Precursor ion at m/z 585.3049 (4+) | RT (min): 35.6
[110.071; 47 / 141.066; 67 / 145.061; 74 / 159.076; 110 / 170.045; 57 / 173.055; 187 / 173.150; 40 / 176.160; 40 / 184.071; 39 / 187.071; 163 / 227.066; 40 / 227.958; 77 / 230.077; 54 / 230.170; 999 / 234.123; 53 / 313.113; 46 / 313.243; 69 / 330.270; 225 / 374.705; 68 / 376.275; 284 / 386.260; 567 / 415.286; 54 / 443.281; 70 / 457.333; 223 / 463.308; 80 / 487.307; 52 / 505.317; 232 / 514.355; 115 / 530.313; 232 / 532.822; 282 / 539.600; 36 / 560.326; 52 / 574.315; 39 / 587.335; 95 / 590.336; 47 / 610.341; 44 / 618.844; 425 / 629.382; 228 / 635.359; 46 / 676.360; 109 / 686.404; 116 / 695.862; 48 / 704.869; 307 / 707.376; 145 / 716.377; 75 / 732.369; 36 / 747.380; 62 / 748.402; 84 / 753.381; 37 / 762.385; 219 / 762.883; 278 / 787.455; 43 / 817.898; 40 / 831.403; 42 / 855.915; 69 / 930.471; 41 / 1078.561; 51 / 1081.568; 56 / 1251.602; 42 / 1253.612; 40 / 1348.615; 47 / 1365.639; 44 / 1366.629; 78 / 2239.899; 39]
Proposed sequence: VK[TMT6plex]GDGEDGDGDK[TMT6plex]SDEK[TMT6plex] (99%)
Formula: C88[13C]12H163N22[15N]3O38
Calculated monoisotopic mass: 2337.1904 Da
Error: +0.0 ppm
Backbone bonds with an ion: 13 of 15
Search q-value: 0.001
Protein match: Ciz1 zinc finger protein, isoform A (Ciz1, Q9VT61)
Precursor neutral mass: 2337.190 Da
Stretches of unproven order: V1-K2, S13-D14
Matched peaks: y1 at 376.275 | y2 at 505.317 | y4 at 707.376 | y5++ at 532.822 | y6++ at 590.336 | y7++ at 618.844 | y8++ at 676.360 | y9++ at 704.869 | y10++ at 762.385 | b2 at 457.333 | b3 at 514.355 | b4 at 629.382 | b5 at 686.404 | b7 at 930.471 | y2-H2O at 487.307 | y9-H2O++ at 695.862 | y10-H2O++ at 753.381 | y11-H2O++ at 817.898 | GDG internal at 230.077 | K[TMT6plex]GD internal at 530.313 | DK[TMT6plex]S internal at 560.326 | K[TMT6plex]GDG internal at 587.335 | intact tag at 230.170 | y10++ isotope at 762.883

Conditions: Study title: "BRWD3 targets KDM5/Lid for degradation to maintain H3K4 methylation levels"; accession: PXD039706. This sample is of Drosophila melanogaster origin. Recorded for this sample: material: embryos; time: 18-24 h after egg laying; extract: anti-HA immunoprecipitation; mixed conditions: BRWD3-HA IP and Oregon-R control IP, 3 replicates each. The enzyme used for digestion was trypsin. Instrument and fragmentation method: Orbitrap Fusion, HCD.